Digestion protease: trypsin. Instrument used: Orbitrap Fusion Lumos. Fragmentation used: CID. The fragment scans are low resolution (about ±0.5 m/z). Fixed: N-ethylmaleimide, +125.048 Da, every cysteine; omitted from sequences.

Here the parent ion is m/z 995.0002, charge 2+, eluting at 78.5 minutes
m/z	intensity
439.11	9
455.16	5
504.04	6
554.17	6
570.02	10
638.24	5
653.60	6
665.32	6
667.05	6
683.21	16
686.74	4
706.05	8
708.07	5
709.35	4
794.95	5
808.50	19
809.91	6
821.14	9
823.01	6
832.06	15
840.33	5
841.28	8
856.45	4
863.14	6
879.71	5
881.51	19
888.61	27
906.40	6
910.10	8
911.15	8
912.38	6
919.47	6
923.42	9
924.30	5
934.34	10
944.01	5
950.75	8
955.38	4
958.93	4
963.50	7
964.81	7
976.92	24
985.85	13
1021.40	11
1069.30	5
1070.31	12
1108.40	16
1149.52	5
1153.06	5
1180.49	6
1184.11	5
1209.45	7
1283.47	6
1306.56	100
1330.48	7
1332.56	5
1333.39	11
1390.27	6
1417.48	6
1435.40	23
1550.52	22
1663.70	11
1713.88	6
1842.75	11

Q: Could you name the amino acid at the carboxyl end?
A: K, that is, lysine.

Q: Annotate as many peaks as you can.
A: 1306.56 y12 | 1435.40 y13 | 1550.52 y14 | 881.51 b8 | 683.21 b6 | 1108.40 y10 | 985.85 p-H2O^2 | 1663.70 y15 | 1842.75 b17 | 1021.40 y9 | 934.34 y8 | 439.11 b4 | 821.14 y7 | 706.05 y6 | 1209.45 y11 | 554.17 b5 | 504.04 y4 | 1417.48 y13-H2O | 653.60 y12^2 | 1713.88 b16 | 665.32 b6-H2O | 1283.47 b12

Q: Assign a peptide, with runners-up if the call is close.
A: VLILDEPTSSLDDSEVEK, high, 99%

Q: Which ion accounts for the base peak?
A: Peak at m/z 1306.56, assigned y12: the last 12 residues (PTSSLDDSEVEK), charge 1+.